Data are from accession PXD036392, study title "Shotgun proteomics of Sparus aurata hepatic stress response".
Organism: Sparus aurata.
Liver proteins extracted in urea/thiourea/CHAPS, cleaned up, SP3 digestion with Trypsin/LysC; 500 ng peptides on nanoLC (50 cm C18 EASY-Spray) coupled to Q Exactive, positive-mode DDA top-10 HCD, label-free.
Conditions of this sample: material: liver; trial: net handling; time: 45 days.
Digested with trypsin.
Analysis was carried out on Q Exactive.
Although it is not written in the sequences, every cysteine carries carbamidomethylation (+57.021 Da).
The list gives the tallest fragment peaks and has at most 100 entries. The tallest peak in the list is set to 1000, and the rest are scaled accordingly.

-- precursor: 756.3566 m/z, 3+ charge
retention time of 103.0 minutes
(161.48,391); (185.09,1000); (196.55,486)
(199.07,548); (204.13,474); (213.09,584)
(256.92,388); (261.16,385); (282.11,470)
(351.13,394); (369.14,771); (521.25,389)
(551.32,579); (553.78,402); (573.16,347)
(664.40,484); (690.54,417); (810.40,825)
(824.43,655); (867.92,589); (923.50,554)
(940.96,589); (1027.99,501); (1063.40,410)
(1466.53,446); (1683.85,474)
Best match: DPSSFNPDRFLNTDGTELNK
P(correct): 0.60
Other possibilities: other (confidence 0.40)
Observed mass: 2266.048 Da
Annotation: 185.09: a2, 213.09: b2, 261.16: y2, 282.11: b3-H2O, 369.14: b4-H2O, 810.40: y14^2, 940.96: y16^2, 1027.99: y18^2